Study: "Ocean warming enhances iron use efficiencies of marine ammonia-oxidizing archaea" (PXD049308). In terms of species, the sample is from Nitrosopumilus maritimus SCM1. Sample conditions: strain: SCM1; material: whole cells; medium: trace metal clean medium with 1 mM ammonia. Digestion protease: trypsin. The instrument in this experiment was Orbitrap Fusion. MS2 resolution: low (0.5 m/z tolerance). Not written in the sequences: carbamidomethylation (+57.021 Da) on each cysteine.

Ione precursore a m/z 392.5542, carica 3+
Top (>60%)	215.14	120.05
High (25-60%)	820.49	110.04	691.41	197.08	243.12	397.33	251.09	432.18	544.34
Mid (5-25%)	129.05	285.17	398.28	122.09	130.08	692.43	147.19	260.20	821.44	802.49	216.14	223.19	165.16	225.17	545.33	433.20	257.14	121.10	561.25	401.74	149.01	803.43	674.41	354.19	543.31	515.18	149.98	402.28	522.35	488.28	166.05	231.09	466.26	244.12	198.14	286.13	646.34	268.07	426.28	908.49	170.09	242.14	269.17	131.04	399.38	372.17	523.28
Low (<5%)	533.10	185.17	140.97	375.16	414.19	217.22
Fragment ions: [(147.19, "y1"), (260.20, "y2"), (397.33, "y3"), (544.34, "y4"), (691.41, "y5"), (820.49, "y6"), (129.05, "y1-H2O"), (242.14, "y2-H2O"), (674.41, "y5-NH3"), (802.49, "y6-H2O"), (401.74, "y6-H2O++"), (225.17, "b2-H2O"), (215.14, "a2"), (243.12, "b2 or b4++"), (110.04, "imm(H)"), (120.05, "imm(F)"), (545.33, "y4 13C"), (692.43, "y5 13C"), (803.43, "y6-H2O 13C"), (821.44, "y6 13C")]
Ranking:
- IELEFFHLK (high, 99%)
Modified residues: none | Backbone bonds with an ion: 6 of 8 | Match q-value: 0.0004 | Stretches of unproven order: I1-L3